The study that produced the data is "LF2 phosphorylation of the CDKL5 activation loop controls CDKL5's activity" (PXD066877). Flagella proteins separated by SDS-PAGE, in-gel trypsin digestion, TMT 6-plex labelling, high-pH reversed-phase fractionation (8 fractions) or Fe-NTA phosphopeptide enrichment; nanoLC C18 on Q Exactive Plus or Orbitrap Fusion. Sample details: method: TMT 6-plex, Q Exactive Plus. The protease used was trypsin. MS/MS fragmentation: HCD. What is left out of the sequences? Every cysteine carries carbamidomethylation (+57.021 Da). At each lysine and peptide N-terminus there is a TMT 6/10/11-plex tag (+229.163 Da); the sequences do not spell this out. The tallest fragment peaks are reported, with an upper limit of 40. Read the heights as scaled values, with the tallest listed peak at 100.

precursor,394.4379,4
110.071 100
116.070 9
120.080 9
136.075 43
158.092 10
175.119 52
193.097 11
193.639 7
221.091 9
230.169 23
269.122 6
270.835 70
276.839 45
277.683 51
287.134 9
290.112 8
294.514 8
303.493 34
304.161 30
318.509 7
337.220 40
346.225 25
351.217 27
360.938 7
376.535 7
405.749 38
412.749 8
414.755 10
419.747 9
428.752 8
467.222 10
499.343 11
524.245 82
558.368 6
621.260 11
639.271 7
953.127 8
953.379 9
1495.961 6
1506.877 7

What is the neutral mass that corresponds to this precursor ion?
1573.722 Da, where the mass equals 4 times (m/z − 1.00728).

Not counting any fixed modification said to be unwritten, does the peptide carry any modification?
Yes, specifically phosphorylation on S3.

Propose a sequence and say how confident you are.
  RVS(ph)FHDGYER (prob. 99%)

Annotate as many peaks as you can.
110.071 H immonium; 120.080 F immonium; 136.075 Y immonium; 158.092 y1-NH3; 175.119 y1; 193.097 int. GY-CO; 193.639 b1²⁺; 221.091 int. GY; 230.169 whole tag; 277.683 b3-H3PO4²⁺; 287.134 y2-NH3; 304.161 y2; 351.217 b4-H3PO4²⁺; 419.747 b5-H3PO4²⁺; 467.222 y3; 524.245 y4; 621.260 y5-H2O; 639.271 y5

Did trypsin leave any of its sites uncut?
1 found, after R1.